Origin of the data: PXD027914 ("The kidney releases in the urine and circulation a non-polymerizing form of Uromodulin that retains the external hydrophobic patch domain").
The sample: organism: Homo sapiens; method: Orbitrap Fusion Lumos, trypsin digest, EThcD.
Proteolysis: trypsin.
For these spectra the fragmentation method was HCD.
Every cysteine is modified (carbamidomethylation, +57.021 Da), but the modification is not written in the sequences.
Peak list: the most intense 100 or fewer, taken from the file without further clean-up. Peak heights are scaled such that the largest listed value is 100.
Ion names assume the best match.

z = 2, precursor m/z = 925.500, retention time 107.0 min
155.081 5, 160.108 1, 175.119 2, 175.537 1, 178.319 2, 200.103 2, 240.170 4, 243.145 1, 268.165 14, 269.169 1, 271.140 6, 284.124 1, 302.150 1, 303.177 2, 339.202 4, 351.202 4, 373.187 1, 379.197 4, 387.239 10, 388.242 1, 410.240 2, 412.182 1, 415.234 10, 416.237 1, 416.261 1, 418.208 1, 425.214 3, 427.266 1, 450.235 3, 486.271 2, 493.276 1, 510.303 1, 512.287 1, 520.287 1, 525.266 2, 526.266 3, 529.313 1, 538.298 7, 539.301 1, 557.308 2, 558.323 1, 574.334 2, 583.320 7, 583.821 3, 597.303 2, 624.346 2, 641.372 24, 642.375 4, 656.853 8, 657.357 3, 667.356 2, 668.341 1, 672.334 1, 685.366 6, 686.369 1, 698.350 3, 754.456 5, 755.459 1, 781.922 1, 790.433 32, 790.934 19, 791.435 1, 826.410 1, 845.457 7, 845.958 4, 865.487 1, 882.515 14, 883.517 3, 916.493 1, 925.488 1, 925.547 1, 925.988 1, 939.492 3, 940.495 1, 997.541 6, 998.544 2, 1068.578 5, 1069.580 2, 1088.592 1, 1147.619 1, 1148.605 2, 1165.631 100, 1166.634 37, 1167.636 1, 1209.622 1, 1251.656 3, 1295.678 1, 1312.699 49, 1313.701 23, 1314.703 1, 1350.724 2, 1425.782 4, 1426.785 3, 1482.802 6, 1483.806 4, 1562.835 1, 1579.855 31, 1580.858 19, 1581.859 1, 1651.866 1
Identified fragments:
ion	m/z
y1+	175.119
y2+	303.177
y3+	416.261
y5+	641.372
y6+	754.456
y7+	882.515
y8+	997.541
y9+	1068.578
y10+	1165.631
y10++	583.320
y11+	1312.699
y11++	656.853
y12+	1425.782
y13+	1482.802
y14+	1579.855
y14++	790.433
b3+	271.140
b5+	425.214
b6+	538.298
b7+	685.366
b12+	1209.622
y5-NH3+	624.346
y7-NH3+	865.487
y10-H2O+	1147.619
y10-NH3+	1148.605
y11-NH3+	1295.678
y14-NH3+	1562.835
y14-NH3++	781.922
y15-H2O++	845.457
b6-H2O+	520.287
b7-H2O+	667.356
b7-NH3+	668.341
a3+	243.145
a6+	510.303
precursor-H2O++	916.493
int(PG)	155.081
int(AQ)	200.103
int(PGI)	268.165
int(PAD)	284.124
int(QLP)	339.202
int(PADQ)	412.182
int(PGIF)	415.234
int(PGIFP)	512.287
int(PADQL)	525.266
int(PGI) iso1	269.169
int(PGIF) iso1	416.237
b6+ iso1	539.301
y10++ iso1	583.821
y5+ iso1	642.375
y11++ iso1	657.357
b7+ iso1	686.369
y6+ iso1	755.459
y14++ iso1	790.934
y14++ iso2	791.435
y15-H2O++ iso1	845.958
y7+ iso1	883.517
y8+ iso1	998.544
y9+ iso1	1069.580
y10+ iso1	1166.634
y10+ iso2	1167.636
y11+ iso1	1313.701
y11+ iso2	1314.703
y12+ iso1	1426.785
y13+ iso1	1483.806
y14+ iso1	1580.858
y14+ iso2	1581.859
Leading candidate: AAQPGIFPADQLPQLQR (near certain)
Mods: none
Molecular formula: C83H132N24O24
Monoisotopic mass: 1848.9846 Da
Intensity explained: 88%
Bond coverage: 13 of 16
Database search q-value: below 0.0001
Measured neutral mass: 1848.985 Da